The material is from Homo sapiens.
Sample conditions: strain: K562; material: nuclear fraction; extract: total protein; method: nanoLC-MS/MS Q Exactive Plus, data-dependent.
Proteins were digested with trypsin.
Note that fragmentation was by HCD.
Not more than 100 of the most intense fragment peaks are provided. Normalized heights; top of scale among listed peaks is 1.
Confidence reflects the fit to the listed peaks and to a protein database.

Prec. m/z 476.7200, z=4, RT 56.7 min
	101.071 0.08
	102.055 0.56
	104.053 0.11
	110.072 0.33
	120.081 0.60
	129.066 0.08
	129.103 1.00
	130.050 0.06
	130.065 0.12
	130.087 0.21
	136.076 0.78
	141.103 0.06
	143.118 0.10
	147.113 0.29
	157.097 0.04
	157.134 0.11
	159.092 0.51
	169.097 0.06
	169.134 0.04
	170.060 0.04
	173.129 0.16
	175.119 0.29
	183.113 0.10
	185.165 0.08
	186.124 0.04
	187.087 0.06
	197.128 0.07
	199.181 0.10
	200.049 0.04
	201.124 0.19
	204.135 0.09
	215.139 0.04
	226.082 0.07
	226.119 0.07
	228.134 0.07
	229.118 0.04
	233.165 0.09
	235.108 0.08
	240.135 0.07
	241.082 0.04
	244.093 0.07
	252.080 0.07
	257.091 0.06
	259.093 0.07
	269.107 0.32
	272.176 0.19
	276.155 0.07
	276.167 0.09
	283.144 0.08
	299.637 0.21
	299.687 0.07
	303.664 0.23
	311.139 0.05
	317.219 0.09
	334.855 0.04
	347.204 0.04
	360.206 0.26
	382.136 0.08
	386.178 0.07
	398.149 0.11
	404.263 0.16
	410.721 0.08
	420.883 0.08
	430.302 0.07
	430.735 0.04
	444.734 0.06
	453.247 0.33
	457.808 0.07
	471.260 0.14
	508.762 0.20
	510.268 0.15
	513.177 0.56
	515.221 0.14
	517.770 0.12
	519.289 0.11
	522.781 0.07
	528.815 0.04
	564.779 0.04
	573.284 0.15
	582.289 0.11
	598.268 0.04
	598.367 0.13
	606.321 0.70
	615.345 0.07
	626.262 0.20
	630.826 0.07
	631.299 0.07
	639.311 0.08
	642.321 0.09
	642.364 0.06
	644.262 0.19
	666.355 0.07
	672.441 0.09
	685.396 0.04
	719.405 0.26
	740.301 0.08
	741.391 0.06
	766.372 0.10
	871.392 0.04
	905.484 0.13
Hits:
* MHEDINEEWISDKTR as its M+1 isotope (confidence 90%)
Modifications: none
Molecular formula: C80H123N23O29S
Calculated mass: 1901.8578 Da
Intensity explained: 43%
Bond coverage: 13 of 14
Protein: NADH-ubiquinone oxidoreductase 75 kDa subunit, mitochondrial (NDUFS1, P28331)
Neutral mass: 1902.851 Da (M+1 peak)
Order not fixed by the main ion series: M1-H2
Labelled peaks: 175.119 [y1+]; 276.167 [y2+]; 404.263 [y3+]; 519.289 [y4+]; 606.321 [y5+]; 303.664 [y5++]; 719.405 [y6+]; 360.206 [y6++]; 905.484 [y7+]; 453.247 [y7++]; 517.770 [y8++]; 582.289 [y9++]; 639.311 [y10++]; 269.107 [b2+]; 398.149 [b3+]; 513.177 [b4+]; 257.091 [b4++]; 626.262 [b5+]; 740.301 [b6+]; 444.734 [y7-NH3++]; 508.762 [y8-H2O++]; 573.284 [y9-H2O++]; 598.268 [a5+]; 382.136 [int(HED)]; 102.055 [immonium E]; 104.053 [immonium M]; 110.072 [immonium H]; 159.092 [immonium W]